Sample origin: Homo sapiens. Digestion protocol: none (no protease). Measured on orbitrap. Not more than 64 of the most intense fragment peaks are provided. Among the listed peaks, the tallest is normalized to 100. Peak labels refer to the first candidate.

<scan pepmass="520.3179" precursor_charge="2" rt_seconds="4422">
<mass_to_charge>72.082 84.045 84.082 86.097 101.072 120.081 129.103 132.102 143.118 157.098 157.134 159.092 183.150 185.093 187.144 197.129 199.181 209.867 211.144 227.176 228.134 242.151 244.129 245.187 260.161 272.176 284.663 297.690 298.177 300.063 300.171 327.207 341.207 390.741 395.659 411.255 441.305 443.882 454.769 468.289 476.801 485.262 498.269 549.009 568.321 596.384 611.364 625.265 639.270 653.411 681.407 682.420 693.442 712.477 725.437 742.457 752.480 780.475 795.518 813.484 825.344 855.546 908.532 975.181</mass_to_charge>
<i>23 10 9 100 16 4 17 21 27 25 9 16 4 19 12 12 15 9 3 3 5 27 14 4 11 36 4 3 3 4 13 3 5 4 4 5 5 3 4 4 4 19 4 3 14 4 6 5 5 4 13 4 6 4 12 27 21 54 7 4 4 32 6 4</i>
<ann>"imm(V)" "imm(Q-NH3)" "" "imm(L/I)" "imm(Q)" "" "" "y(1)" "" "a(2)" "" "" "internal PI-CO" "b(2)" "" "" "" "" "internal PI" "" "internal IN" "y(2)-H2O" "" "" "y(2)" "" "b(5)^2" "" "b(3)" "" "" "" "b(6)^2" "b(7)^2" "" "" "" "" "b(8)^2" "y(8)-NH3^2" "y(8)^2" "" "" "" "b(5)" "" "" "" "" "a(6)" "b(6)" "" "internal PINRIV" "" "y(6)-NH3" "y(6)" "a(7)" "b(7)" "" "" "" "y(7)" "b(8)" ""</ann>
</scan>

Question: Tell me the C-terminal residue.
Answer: The residue is leucine or isoleucine (L/I).

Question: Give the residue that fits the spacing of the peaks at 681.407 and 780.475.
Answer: For a gap of 99.068, the match is valine (V), with residue mass 99.068.

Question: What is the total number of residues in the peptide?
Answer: 9 amino acid residues.

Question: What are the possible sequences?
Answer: SPINRIVQI [99%]

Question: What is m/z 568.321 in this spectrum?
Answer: m/z 568.321 corresponds to b(5), i.e. the first 5 residues (SPINR), charge 1+.

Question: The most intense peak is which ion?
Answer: The identity of the m/z 86.097 peak is imm(L/I): the immonium ion of leucine or isoleucine.

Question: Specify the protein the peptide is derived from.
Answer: SAFB-like transcription modulator (SLTM, Q9NWH9), residues 1002 to 1010.